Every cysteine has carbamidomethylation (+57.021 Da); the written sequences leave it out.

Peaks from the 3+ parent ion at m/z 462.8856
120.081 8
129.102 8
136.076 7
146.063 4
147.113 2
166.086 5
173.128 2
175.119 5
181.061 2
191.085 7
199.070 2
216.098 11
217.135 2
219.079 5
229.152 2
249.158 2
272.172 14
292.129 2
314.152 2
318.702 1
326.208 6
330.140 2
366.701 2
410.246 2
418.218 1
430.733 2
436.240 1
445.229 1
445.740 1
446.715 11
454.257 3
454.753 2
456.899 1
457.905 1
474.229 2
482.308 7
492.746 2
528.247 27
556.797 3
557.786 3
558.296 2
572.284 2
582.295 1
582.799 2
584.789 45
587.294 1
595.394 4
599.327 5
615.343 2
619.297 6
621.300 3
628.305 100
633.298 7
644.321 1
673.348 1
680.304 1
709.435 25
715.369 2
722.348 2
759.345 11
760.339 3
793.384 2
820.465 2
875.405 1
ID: MSLYCGIACRR
Probability correct: 99%
Alternative assignments: none close
Mods: only the fixed ones
Monoisotopic mass: 1385.6366 Da
Error: -1.2 ppm
Explained intensity: 55%
Cleavages seen: 6 of 10
What each peak is: 136.076 -> immonium Y; 175.119 -> y1; 191.085 -> a2; 219.079 -> b2; 314.152 -> b3-H2O; 366.701 -> y6²⁺; 446.715 -> y7²⁺; 474.229 -> y3-NH3; 528.247 -> y8²⁺; 584.789 -> y9²⁺; 619.297 -> y10-H2O²⁺; 628.305 -> y10²⁺; 715.369 -> y6-NH3; 875.405 -> y7-NH3

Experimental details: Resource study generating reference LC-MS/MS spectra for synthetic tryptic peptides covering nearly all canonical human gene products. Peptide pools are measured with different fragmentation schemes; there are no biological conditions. Sample details: run type: standard. The technique used to fragment the peptides was HCD. Material: synthetic peptides.